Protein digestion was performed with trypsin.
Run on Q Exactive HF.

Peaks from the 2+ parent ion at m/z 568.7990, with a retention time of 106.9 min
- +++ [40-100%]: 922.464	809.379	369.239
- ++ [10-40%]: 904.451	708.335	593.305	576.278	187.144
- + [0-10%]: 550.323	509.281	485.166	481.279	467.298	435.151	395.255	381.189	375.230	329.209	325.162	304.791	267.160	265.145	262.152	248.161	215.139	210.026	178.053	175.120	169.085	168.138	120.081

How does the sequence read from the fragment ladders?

From precursor m/z 568.7990 and charge 2+, the neutral mass comes to 1135.583 Da.

In the y series, reading runs from the C-terminus and begins at water plus a proton (19.018):
y1 175.120: +156.102 = R
y2 262.152: +87.032 = S
y3 375.230: +113.078 = L/I
y(n) 593.305: +218.075 = a gap consistent with A + M(+15.99), or M + S
y(n) 708.335: +115.030 = D
y(n) 809.379: +101.044 = T
y(n) 922.464: +113.085 = L/I
Taking the last y ion from MH+ leaves 214.13 = a gap consistent with L/I + T

Reading, N- to C-terminus: <214.13>LTD<218.075>LSR (unresolved stretches are given as masses). Read L as L or I.

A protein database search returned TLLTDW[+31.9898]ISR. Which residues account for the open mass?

Gap 214.13 -> TL (214.132)
Gap 218.075 -> W[+31.9898] (218.069)
The whole peptide comes to 1135.587 Da, against 1135.583 measured.

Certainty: strong
Peaks accounted for:
* 175.120 = y1
* 262.152 = y2
* 375.230 = y3
* 593.305 = y4
* 708.335 = y5
* 809.379 = y6
* 922.464 = y7
* 215.139 = b2
* 576.278 = y4-NH3
* 904.451 = y7-H2O
* 509.281 = y8-H2O(2+)
* 187.144 = a2
* 435.151 = int(TDW[+31.9898])